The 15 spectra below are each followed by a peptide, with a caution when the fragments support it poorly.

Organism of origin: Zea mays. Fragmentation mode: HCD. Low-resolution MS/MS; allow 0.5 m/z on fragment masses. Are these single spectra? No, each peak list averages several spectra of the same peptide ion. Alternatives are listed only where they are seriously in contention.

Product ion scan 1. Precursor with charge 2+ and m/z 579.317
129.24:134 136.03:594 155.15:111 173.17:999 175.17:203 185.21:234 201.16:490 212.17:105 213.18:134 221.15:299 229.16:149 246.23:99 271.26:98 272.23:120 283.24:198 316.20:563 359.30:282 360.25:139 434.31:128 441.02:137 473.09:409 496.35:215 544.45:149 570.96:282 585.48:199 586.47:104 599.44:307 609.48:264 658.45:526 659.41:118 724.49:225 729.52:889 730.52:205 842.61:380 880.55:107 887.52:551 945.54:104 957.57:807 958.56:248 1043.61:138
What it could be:
* SLDLANNALAR - 99%
Matched peaks:
y1+	175.17
y2+	246.23
y3+	359.30
y5+	544.45
y6+	658.45
y7+	729.52
y8+	842.61
y9+	957.57
b2+	201.16
b3+	316.20
y2-NH3+	229.16
a2+	173.17
y6+ isotope	659.41
y7+ isotope	730.52
y9+ isotope	958.56

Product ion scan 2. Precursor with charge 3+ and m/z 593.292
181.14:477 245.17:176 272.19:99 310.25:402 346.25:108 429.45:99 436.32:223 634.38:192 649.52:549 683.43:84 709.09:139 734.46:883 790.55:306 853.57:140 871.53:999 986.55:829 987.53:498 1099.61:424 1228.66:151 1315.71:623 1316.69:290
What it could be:
* TVYVSELDHTVTEER - 90%
Matched peaks:
y6+	734.46
y7+	871.53
y7++	436.32
y8+	986.55
y9+	1099.61
y10+	1228.66
y11+	1315.71
y7-H2O+	853.57
y11-H2O++	649.52
b3-H2O+	346.25
y8+ isotope	987.53
y11+ isotope	1316.69

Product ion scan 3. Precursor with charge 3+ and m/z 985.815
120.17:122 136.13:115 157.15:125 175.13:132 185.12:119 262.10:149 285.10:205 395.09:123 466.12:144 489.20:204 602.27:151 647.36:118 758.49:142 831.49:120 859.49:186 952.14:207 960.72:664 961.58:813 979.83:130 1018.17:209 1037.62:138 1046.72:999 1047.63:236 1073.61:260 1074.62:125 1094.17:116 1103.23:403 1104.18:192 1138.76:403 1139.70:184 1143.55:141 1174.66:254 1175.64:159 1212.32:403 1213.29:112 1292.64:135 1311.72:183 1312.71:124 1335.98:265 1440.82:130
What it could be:
* VGQSC[Carbamidomethyl]FAIGN[Deamidated]PYGYEHTLTTGVISGLGR - 85%
* VGQ[Deamidated]SC[Carbamidomethyl]FAIGNPYGYEHTLTTGVISGLGR - 10%
These differ only in where the modification sits.
Matched peaks (first sequence):
y1+	175.13
y5+	489.20
y6+	602.27
y9+	859.49
y11+	1073.61
y12+	1174.66
y13+	1311.72
y14+	1440.82
y20++	1046.72
y21++	1103.23
y22++	1138.76
y23++	1212.32
y24++	1292.64
y25++	1335.98
b2+	157.15
b3+	285.10
y18-H2O++	952.14
y8+ or b14++	758.49
y10+ or y18++	960.72
p-H2O+++	979.83
imm(F)	120.17
imm(Y)	136.13
y11+ isotope	1074.62
y12+ isotope	1175.64
y13+ isotope	1312.71

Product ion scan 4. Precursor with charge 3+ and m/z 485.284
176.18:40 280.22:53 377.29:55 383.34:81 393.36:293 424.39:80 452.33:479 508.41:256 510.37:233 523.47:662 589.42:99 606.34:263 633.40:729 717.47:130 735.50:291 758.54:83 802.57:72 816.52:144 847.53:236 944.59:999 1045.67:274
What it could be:
* VPLVTPITSENRK - 90%
Matched peaks:
y5+	633.40
y7+	847.53
y7++	424.39
y8+	944.59
y9+	1045.67
y9++	523.47
y12+++	452.33
b5+	510.37
y6-NH3+	717.47
b6-H2O+	589.42

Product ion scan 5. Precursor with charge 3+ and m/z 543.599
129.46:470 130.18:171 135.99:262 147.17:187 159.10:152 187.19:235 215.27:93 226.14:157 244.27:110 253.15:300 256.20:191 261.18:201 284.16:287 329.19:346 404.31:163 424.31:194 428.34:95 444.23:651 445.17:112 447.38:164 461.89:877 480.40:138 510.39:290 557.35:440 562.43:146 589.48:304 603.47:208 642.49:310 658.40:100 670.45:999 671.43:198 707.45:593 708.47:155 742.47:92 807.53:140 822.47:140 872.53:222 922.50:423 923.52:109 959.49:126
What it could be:
* RGN[Deamidated]DILHDPWYNK - 99%
Matched peaks:
y1+	147.17
y2+	261.18
y3+	424.31
y5+	707.45
y6+	822.47
y7+	959.49
y7++	480.40
b3+	329.19
b4+	444.23
b5+	557.35
b6+	670.45
b7+	807.53
b7++	404.31
b8+	922.50
b8++	461.89
b9++	510.39
b10++	603.47
y1-NH3+	130.18
y2-NH3+	244.27
imm(Y)	135.99
imm(W)	159.10
b4+ isotope	445.17
b6+ isotope	671.43
b8+ isotope	923.52

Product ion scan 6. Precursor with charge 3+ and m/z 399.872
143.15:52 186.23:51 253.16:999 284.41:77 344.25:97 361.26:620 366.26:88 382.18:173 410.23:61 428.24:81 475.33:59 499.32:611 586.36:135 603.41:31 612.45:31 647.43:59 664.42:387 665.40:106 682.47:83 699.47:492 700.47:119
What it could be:
* VFHDPQLDAR - 60%
Matched peaks:
y3+	361.26
y6+	699.47
b4+	499.32
y3-NH3+	344.25
y6-NH3+	682.47
b3-H2O+	366.26
b7-H2O++	410.23
y6+ isotope	700.47

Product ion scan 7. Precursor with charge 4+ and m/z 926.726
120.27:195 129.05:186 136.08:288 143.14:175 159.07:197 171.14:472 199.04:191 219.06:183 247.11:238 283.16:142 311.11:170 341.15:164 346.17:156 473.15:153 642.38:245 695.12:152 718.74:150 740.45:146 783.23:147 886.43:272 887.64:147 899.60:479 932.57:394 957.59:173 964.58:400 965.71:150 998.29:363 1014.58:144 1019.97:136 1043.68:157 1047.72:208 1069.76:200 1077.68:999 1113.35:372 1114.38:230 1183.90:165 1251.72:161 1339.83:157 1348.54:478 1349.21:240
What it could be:
* VASSGYFVVVPDLFHGDPYAPENVEKPFPVWIK - 90%
Matched peaks:
y5+	642.38
y7+	886.43
y8+	1014.58
y16++	957.59
y18++	1043.68
y23++	1348.54
y23+++	899.60
y24+++	932.57
y26+++	998.29
b2+	171.14
b6++	283.16
y1-H2O+	129.05
a2+	143.14
y11-NH3+ or y23-NH3++	1339.83
imm(F)	120.27
imm(Y)	136.08
imm(W)	159.07

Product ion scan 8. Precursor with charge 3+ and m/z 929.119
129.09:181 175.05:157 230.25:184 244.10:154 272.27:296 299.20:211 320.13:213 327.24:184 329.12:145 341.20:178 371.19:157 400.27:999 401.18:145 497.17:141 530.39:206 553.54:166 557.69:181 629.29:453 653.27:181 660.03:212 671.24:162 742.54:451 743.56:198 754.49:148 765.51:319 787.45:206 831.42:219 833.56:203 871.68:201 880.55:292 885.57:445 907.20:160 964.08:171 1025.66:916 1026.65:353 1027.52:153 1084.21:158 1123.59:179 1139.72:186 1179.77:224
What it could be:
* VAQESESQNQLGDM[Oxidation]LNPSVIGGDPKR - 90%
Matched peaks:
y1+	175.05
y3+	400.27
y6+	629.29
y7+	742.54
y10+	1025.66
y11+	1139.72
y17++	907.20
y22++	1179.77
b3+	299.20
a8+	831.42
b5-H2O+ or y4-H2O+	497.17
y18++ or b18-H2O++	964.08
y3+ isotope	401.18
y7+ isotope	743.56
y10+ isotope	1026.65

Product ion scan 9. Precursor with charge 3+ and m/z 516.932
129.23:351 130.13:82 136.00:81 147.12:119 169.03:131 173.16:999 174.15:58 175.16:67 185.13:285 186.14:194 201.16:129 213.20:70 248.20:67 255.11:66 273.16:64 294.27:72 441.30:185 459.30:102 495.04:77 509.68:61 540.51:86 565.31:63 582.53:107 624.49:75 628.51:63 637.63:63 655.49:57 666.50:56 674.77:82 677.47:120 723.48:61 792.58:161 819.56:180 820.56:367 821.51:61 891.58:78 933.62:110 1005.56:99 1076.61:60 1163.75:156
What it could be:
* SIGQSANVDHVFFK - 99%
Matched peaks:
y1+	147.12
y2+	294.27
y3+	441.30
y4+	540.51
y5+	677.47
y6+	792.58
y7+	891.58
y8+	1005.56
y9+	1076.61
y10+	1163.75
y10++	582.53
y12++	674.77
b2+	201.16
b12++	628.51
y1-H2O+	129.23
y11-H2O++	637.63
a2+	173.16

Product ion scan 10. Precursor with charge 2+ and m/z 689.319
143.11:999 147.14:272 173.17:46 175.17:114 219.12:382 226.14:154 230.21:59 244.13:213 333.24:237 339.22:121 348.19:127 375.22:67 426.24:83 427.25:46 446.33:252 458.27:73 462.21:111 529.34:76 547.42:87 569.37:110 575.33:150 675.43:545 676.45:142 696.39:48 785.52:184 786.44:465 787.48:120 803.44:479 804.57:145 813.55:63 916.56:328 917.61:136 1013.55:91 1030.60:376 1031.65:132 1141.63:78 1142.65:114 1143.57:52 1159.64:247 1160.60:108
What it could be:
* SMENLQNDLDAK - 98%
Matched peaks:
y1+	147.14
y3+	333.24
y4+	446.33
y6+	675.43
y7+	803.44
y8+	916.56
y9+	1030.60
y10+	1159.64
b2+	219.12
b3+	348.19
b4+	462.21
b5+	575.33
b10+	1160.60
y7-H2O+	785.52
y7-NH3+	786.44
y9-NH3+	1013.55
y10-H2O+	1141.63
y10-NH3+	1142.65
a5+	547.42
y6+ isotope	676.45
y7-NH3+ isotope	787.48
y7+ isotope	804.57
y8+ isotope	917.61
y9+ isotope	1031.65

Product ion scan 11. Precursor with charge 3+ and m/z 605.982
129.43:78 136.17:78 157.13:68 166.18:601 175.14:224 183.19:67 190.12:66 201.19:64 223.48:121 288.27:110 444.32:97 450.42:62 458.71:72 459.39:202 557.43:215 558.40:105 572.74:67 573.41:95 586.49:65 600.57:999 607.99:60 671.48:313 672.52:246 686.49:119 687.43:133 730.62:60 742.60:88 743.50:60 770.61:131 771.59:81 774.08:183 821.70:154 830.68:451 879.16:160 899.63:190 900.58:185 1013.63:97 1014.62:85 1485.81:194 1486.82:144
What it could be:
* RLSSINVENVEEN[Deamidated]RR - 99%
Matched peaks:
y1+	175.14
y2++	166.18
y4++	288.27
y7++	459.39
y9++	573.41
y12++	730.62
y13++	774.08
y14++	830.68
b4+	444.32
b5+	557.43
b6+	671.48
b7+	770.61
b8+	899.63
b9+	1013.63
b13+	1485.81
y1-H2O+	157.13
b14++ or y14-H2O++	821.70
b5+ isotope	558.40
b7+ isotope	771.59
b13+ isotope	1486.82

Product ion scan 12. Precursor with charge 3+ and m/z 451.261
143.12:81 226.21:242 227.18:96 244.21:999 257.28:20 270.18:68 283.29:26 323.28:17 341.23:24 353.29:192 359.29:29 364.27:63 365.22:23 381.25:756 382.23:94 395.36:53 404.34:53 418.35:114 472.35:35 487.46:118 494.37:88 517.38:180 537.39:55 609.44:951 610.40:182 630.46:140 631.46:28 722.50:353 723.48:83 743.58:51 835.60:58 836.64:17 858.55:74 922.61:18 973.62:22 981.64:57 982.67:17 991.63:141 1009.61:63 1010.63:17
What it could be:
* RSHIDILSSVPK - 99%
Matched peaks:
y5+	517.38
y6+	630.46
y7+	743.58
y8+	858.55
b3+	381.25
b4+	494.37
b5+	609.44
b6+	722.50
b7+	835.60
b7++	418.35
b8+	922.61
b9+	1009.61
b9-H2O+	991.63
b2-H2O+ or y2-H2O+	226.21
y2+ or b2+	244.21
b3+ isotope	382.23
b5+ isotope	610.40
y6+ isotope	631.46
b6+ isotope	723.48
b7+ isotope	836.64
b9+ isotope	1010.63

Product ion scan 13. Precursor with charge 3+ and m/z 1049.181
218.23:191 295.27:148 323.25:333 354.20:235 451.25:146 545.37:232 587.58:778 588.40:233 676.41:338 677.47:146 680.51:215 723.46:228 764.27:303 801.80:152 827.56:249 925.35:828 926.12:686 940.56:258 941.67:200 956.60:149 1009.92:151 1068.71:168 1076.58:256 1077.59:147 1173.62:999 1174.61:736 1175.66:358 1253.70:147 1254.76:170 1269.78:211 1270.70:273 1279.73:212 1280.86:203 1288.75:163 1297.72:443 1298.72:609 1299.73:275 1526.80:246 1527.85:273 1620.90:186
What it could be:
* TREGTPNALQQTPPGAPAANPPQQGGDFEAK - 90%
Matched peaks:
y2+	218.23
y7+	723.46
y10+	1076.58
y11+	1173.62
y11++	587.58
y15+	1526.80
y15++	764.27
y19++	925.35
b5+	545.37
b8+	827.56
b9+	940.56
b10+	1068.71
b12+	1297.72
y12-NH3+	1270.70
b12-H2O+	1279.73
y10+ isotope	1077.59
y11+ isotope	1174.61
b12-H2O+ isotope	1280.86
y15+ isotope	1527.85

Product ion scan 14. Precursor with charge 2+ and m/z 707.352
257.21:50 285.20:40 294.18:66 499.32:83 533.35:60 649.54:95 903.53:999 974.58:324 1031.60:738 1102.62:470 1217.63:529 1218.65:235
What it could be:
* VPDAGASAAADALER - 90%
Matched peaks:
y9+	903.53
y10+	974.58
y11+	1031.60
y12+	1102.62
y13+	1217.63
b3-H2O+	294.18
y13+ isotope	1218.65

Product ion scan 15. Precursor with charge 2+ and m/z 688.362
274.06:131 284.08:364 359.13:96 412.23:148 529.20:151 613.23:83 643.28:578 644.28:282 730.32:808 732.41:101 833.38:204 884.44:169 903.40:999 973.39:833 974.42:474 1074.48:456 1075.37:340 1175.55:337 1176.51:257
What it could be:
* SLTTAATSSAAAAPR - 90%
Matched peaks:
y7+	643.28
y8+	730.32
y11+	973.39
y12+	1074.48
y13+	1175.55
y10-H2O+	884.44
b3-H2O+	284.08
a3+	274.06
y12-H2O++ or y12-NH3++	529.20
y7+ isotope	644.28
y11+ isotope	974.42
y12+ isotope	1075.37
y13+ isotope	1176.51